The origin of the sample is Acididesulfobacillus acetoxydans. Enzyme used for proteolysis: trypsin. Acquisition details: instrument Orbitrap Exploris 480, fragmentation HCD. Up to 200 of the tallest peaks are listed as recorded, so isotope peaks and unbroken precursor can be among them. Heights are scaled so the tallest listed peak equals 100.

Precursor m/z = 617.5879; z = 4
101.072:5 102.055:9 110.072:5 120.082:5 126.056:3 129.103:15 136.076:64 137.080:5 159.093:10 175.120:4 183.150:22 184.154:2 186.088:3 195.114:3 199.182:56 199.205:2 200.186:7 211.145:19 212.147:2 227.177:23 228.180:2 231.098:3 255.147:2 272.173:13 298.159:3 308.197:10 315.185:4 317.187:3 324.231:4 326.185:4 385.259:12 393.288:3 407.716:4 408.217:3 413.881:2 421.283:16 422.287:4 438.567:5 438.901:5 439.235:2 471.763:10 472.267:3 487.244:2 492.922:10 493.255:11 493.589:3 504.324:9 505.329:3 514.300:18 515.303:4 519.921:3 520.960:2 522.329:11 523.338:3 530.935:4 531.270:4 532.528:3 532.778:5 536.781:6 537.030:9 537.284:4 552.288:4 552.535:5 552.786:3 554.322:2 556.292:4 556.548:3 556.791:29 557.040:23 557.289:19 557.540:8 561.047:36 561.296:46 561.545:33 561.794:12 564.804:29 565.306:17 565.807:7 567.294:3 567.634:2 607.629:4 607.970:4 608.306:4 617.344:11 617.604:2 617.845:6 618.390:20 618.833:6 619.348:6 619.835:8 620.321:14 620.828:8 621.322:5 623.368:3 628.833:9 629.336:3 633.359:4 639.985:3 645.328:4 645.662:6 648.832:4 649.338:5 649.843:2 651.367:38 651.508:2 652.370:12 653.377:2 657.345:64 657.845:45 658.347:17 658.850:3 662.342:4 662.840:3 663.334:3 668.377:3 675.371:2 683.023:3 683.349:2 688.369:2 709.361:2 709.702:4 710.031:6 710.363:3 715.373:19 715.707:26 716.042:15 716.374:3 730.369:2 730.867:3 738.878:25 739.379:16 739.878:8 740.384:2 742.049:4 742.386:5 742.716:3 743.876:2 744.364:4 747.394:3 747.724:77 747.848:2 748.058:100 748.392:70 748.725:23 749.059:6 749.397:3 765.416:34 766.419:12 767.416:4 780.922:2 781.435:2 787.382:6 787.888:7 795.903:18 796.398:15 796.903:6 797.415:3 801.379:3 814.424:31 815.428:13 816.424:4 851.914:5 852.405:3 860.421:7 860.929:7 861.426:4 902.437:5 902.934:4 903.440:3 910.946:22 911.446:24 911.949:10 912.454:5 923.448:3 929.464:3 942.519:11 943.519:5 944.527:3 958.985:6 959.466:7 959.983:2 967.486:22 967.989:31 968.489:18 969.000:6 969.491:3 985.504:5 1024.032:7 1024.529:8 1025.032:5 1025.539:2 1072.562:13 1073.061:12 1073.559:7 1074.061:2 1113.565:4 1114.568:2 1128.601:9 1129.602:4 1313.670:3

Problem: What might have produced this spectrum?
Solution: LLPPIITENYGQWKYHEIPR (99%)

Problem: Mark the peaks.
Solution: 101.072 immonium Q | 102.055 immonium E | 110.072 immonium H | 136.076 immonium Y | 137.080 immonium Y M+1 | 159.093 immonium W | 175.120 y1 | 183.150 LP-CO internal | 184.154 LP-CO internal M+1 | 186.088 GQ internal | 195.114 PP internal | 199.182 a2 | 200.186 a2 M+1 | 211.145 LP internal | 212.147 LP internal M+1 | 227.177 b2 | 228.180 b2 M+1 | 231.098 TE internal | 255.147 y2-NH3 | 272.173 y2 | 308.197 LPP internal | 315.185 WK internal | 324.231 b3 | 326.185 y5++ | 385.259 y3 | 393.288 a4 | 407.716 y6++ | 408.217 y6++ M+1 | 421.283 b4 | 422.287 b4 M+1 | 438.567 y10+++ | 438.901 y10+++ M+1 | 439.235 y10+++ M+2 | 471.763 y7++ | 472.267 y7++ M+1 | 492.922 y11+++ | 493.255 y11+++ M+1 | 493.589 y11+++ M+2 | 514.300 y4 | 515.303 y4 M+1 | 522.329 PPIIT internal | 530.935 y12+++ | 531.270 y12+++ M+1 | 536.781 y17++++ | 537.030 y17++++ M+1 | 537.284 y17++++ M+2 | 554.322 PIITE internal | 556.292 y8-NH3++ | 561.047 y18++++ | 561.296 y18++++ M+1 | 561.545 y18++++ M+2 | 561.794 y18++++ M+3 | 564.804 y8++ | 565.306 y8++ M+1 | 565.807 y8++ M+2 | 607.629 y14+++ | 619.835 y9-H2O++ | 620.321 y9-NH3++ | 620.828 y9-NH3++ M+1 | 628.833 y9++ | 629.336 y9++ M+1 | 645.328 y15+++ | 645.662 y15+++ M+1 | 648.832 y10-NH3++ | 649.338 y10-NH3++ M+1 | 649.843 y10-NH3++ M+2 | 651.367 y5 | 652.370 y5 M+1 | 653.377 y5 M+2 | 657.345 y10++ | 657.845 y10++ M+1 | 658.347 y10++ M+2 | 658.850 y10++ M+3 | 683.023 y16+++ | 715.373 y17+++ | 715.707 y17+++ M+1 | 716.042 y17+++ M+2 | 716.374 y17+++ M+3 | 730.369 y11-NH3++ | 730.867 y11-NH3++ M+1 | 738.878 y11++ | 739.379 y11++ M+1 | 739.878 y11++ M+2 | 740.384 y11++ M+3 | 747.724 y18+++ | 748.058 y18+++ M+1 | 748.392 y18+++ M+2 | 748.725 y18+++ M+3 | 787.382 y12-NH3++ | 787.888 y12-NH3++ M+1 | 795.903 y12++ | 796.398 y12++ M+1 | 796.903 y12++ M+2 | 814.424 y6 | 815.428 y6 M+1 | 816.424 y6 M+2 | 851.914 y13-NH3++ | 860.421 y13++ | 860.929 y13++ M+1 | 861.426 y13++ M+2 | 902.437 y14-NH3++ | 902.934 y14-NH3++ M+1 | 903.440 y14-NH3++ M+2 | 910.946 y14++ | 911.446 y14++ M+1 | 911.949 y14++ M+2 | 912.454 y14++ M+3 | 942.519 y7 | 943.519 y7 M+1 | 944.527 y7 M+2 | 967.486 y15++ | 967.989 y15++ M+1 | 968.489 y15++ M+2 | 1024.032 y16++ | 1024.529 y16++ M+1 | 1025.032 y16++ M+2 | 1025.539 y16++ M+3 | 1072.562 y17++ | 1073.061 y17++ M+1 | 1073.559 y17++ M+2 | 1074.061 y17++ M+3 | 1128.601 y8 | 1129.602 y8 M+1